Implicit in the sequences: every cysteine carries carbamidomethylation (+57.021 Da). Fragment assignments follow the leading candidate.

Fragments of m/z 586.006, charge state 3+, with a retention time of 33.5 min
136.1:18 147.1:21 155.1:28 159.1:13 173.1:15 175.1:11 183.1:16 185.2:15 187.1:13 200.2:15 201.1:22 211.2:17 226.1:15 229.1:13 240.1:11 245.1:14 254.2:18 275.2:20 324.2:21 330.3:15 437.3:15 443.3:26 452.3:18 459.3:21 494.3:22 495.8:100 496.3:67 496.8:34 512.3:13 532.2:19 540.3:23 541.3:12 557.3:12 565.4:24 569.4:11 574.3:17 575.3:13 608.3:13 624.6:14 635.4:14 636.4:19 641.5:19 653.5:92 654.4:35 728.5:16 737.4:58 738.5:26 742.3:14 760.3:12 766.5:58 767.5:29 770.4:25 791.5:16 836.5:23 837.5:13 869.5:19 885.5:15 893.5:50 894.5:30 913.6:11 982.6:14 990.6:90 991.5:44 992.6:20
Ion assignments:
| m/z | ion |
|---|---|
| 147.1 | y1 |
| 275.2 | y3 |
| 459.3 | y5 |
| 574.3 | y6 |
| 737.4 | y7 |
| 836.5 | y8 |
| 893.5 | y9 |
| 990.6 | y10 |
| 495.8 | y10^2 |
| 330.3 | b3 |
| 540.3 | b5 |
| 653.5 | b6 |
| 766.5 | b7 |
| 200.2 | y2-H2O |
| 201.1 | y2-NH3 |
| 635.4 | b6-H2O |
| 636.4 | b6-NH3 |
| 512.3 | a5 |
| 557.3 | y6-NH3 or y16^3 |
| 136.1 | imm. Y |
| 654.4 | b6 iso1 |
| 738.5 | y7 iso1 |
| 767.5 | b7 iso1 |
| 837.5 | y8 iso1 |
| 894.5 | y9 iso1 |
| 991.5 | y10 iso1 |
Peptide call: SNKPLIIPGVYDAIGAK
Confidence in the match: 0.99
Modified residues: none | Calculated monoisotopic mass: 1754.9931 Da | Intensity explained: 56% | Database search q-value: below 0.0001 | Protein match: Methylisocitrate lyase (Nmar_0256, A9A324) | Position in protein: 10-26

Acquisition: Species: Nitrosopumilus maritimus SCM1. Sample details: strain: SCM1; material: whole cells; medium: trace metal clean medium with 1 mM ammonia. The peptides result from digestion with trypsin. The mass spectrometer was Orbitrap Fusion. Low-resolution MS/MS; allow 0.5 m/z on fragment masses.